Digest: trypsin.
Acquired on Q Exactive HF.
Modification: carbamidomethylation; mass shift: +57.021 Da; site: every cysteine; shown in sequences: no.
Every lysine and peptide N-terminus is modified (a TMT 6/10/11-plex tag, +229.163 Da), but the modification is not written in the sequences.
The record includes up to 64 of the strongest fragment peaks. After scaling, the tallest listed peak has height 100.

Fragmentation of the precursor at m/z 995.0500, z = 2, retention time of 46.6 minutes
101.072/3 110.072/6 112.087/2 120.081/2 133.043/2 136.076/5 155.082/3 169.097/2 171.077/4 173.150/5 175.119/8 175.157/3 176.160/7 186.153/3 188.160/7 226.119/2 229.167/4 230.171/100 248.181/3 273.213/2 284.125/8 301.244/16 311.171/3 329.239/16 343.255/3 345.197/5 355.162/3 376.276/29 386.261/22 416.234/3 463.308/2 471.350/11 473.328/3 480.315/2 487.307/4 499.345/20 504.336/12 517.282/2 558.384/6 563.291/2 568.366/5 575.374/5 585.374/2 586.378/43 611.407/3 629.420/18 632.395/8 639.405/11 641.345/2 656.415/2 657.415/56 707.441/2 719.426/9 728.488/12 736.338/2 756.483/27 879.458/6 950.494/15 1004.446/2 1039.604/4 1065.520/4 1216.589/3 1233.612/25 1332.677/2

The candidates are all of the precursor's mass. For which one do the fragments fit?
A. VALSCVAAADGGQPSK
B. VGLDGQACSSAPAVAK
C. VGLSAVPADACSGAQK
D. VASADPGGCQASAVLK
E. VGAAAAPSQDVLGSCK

The answer is C. Matched b and y ions by option: 3 for A, 4 for B, 17 for C, 3 for D and 3 for E.

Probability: 0.99
Marked peaks:
101.07  immonium Q
133.04  immonium C(cam)
169.10  int(PA)
230.17  tag ion
284.13  int(PAD)
301.24  a1
329.24  b1
355.16  int(PADA)
376.28  y1
386.26  b2
471.35  a3
487.31  y2-NH3
499.35  b3
504.34  y2
558.38  a4
568.37  b4-H2O
575.37  y3
586.38  b4
629.42  a5
632.40  y4
639.41  b5-H2O
657.42  b5
719.43  y5
728.49  a6
756.48  b6
879.46  y6
950.49  y7
1039.60  b9
1065.52  y8
1216.59  y10-NH3
1233.61  y10
1332.68  y11